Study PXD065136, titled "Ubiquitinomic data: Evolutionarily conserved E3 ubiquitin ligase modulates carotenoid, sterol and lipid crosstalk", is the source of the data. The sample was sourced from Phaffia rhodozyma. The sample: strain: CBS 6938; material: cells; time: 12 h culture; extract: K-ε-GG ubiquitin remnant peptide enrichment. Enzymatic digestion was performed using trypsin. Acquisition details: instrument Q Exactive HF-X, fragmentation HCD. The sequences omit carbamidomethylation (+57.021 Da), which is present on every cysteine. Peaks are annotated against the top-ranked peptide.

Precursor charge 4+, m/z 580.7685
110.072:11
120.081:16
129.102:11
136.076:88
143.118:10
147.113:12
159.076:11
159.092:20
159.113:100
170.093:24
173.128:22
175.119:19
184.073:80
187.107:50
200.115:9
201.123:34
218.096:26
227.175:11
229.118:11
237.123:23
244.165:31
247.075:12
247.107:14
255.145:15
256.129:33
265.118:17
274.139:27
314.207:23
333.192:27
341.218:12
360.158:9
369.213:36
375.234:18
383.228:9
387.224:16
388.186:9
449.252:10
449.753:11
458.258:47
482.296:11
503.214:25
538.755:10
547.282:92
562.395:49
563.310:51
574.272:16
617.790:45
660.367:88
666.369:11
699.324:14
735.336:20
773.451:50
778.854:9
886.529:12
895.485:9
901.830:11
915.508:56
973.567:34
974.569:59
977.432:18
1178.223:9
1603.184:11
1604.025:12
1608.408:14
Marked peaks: H immonium = 110.072; y1-H2O = 129.102; Y immonium = 136.076; y1 = 147.113; y2 = 244.165; a2 = 265.118; b3-H2O = 388.186; b4-H2O = 503.214; y9 2+ = 538.755; y10 2+ = 574.272; y11 2+ = 617.790; y12 2+ = 699.324; y6 = 735.336; y8 = 977.432
Sequence: EYIDMLSAYSAVNQGHCHPK
Conf.: 90%
Modified residues: only the fixed ones
Molecular formula: C100H150N28O32S2
Calculated monoisotopic mass: 2319.0412 Da
Intensity explained: 19%
Cleavages seen: 8 of 19
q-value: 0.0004
Organism: Phaffia rhodozyma
Neutral mass: 2319.045 Da
Order not fixed by the main ion series: E1-A8, N13-Q14, G15-H18